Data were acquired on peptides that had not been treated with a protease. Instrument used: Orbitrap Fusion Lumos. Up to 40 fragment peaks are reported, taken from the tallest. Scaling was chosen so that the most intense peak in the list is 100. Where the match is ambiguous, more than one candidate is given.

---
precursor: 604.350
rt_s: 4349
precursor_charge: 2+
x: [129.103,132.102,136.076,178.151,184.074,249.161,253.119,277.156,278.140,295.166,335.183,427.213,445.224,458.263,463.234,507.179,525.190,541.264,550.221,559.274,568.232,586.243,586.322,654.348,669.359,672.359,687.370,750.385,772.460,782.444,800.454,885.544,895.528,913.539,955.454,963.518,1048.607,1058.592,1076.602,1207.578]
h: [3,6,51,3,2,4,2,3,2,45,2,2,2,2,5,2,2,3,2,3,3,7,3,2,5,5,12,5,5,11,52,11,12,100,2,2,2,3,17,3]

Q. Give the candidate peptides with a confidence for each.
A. KLTDQTLIYL, 99%

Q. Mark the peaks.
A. 132.102 (y1) | 136.076 (immonium Y) | 277.156 (y2-H2O) | 295.166 (y2) | 335.183 (b6-H2O²⁺) | 458.263 (b4) | 586.322 (b5) | 669.359 (b6-H2O) | 687.370 (b6) | 772.460 (a7) | 782.444 (b7-H2O) | 800.454 (b7) | 885.544 (a8) | 895.528 (b8-H2O) | 913.539 (b8) | 1048.607 (a9) | 1058.592 (b9-H2O) | 1076.602 (b9)